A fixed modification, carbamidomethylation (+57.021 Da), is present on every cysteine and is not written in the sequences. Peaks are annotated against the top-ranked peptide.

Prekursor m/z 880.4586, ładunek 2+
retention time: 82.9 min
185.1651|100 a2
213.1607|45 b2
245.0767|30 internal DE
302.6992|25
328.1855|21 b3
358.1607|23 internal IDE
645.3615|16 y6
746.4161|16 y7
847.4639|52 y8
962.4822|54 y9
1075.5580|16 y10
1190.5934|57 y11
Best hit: VIDELDLDTTSAQLAR
Estimated confidence: 0.99
Modifications: none | Chemical formula: C74H126N20O29 | Mass error: +1.5 ppm | Bond coverage: 8 of 15 | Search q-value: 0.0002

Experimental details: Sample organism: Microbacterium sp. LEw-1055. Experimental condition: strain: Viu22. Cleavage enzyme: trypsin. For these measurements the instrument was Q Exactive HF.